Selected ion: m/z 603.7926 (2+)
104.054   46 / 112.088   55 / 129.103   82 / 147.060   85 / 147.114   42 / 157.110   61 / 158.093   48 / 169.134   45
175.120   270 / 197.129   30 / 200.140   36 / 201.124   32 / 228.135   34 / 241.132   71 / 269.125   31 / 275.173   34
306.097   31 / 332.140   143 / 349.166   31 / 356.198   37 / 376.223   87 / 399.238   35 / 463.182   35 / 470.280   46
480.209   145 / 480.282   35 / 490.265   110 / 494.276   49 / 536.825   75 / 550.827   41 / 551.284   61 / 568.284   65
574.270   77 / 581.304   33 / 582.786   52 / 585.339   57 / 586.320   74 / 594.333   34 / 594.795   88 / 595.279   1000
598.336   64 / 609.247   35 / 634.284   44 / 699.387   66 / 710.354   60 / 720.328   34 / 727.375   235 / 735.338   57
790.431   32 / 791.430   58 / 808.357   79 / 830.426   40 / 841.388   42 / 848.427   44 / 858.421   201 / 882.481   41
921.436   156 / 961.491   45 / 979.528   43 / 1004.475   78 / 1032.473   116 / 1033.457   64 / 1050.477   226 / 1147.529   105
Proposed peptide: RELAQEMC(pam)R (high)
Mods: propionamide on C8 | Molecular formula: C47H83N17O16S2 | Calculated monoisotopic mass: 1205.5645 Da | Error: +5.1 ppm | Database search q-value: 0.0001 | Protein match: Formate dehydrogenase subunit beta (SAMN02745219_00997, A0A1M6DTW8) | Order taken from the database: none
Peak labels:
175.120 y(1)
349.166 y(2)
480.209 y(3)
609.247 y(4)
808.357 y(6)
921.436 y(7)
1050.477 y(8)
399.238 b(3)
470.280 b(4)
598.336 b(5)
727.375 b(6)
858.421 b(7)
1032.473 b(8)
157.110 y(1)-H2O
158.093 y(1)-NH3
332.140 y(2)-NH3
463.182 y(3)-NH3
1033.457 y(8)-NH3
269.125 b(2)-NH3
581.304 b(5)-NH3
710.354 b(6)-NH3
841.388 b(7)-NH3
699.387 a(6)
830.426 a(7)
1004.475 a(8)
594.795 p-H2O 2+
595.279 p-NH3 2+
306.097 int MC(pam)
104.054 imm M
112.088 imm R-NH3

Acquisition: In terms of species, the sample is from Desulfofundulus sp. TPOSR. The proteins had been digested by trypsin. Fragment spectra were generated by HCD and measured on Orbitrap Exploris 480.